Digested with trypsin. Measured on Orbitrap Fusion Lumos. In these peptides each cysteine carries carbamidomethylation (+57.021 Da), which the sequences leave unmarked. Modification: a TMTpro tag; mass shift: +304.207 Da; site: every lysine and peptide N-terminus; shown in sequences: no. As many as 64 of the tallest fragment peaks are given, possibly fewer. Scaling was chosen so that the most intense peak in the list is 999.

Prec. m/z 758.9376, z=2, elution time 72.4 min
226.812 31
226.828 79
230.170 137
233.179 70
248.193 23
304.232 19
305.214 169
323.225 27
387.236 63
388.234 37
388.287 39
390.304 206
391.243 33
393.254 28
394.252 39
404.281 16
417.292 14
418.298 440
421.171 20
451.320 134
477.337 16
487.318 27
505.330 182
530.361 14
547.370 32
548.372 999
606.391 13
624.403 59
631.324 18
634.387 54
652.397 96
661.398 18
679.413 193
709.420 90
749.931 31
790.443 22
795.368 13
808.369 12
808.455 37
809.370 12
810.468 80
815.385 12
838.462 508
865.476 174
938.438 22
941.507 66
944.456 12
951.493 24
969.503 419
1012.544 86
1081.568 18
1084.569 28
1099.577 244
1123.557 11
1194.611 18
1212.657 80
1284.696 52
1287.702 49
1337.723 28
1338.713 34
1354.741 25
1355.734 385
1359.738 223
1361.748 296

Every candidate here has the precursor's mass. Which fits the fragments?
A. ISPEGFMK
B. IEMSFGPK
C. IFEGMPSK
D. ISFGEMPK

(D)

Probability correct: 99%
Fragment matches:
intact tag 305.21
a1 390.30
b1 418.30
SFGE internal 421.17
y1 451.32
a2 477.34
b2-H2O 487.32
b2 505.33
y2-H2O 530.36
y2 548.37
a3 624.40
b3-H2O 634.39
b3 652.40
y3-H2O 661.40
y3 679.41
b4 709.42
p-H2O++ 749.93
y4-H2O 790.44
y4 808.46
a5 810.47
b5 838.46
y5 865.48
a6 941.51
b6-H2O 951.49
b6 969.50
y6 1012.54
y7-H2O 1081.57
y7 1099.58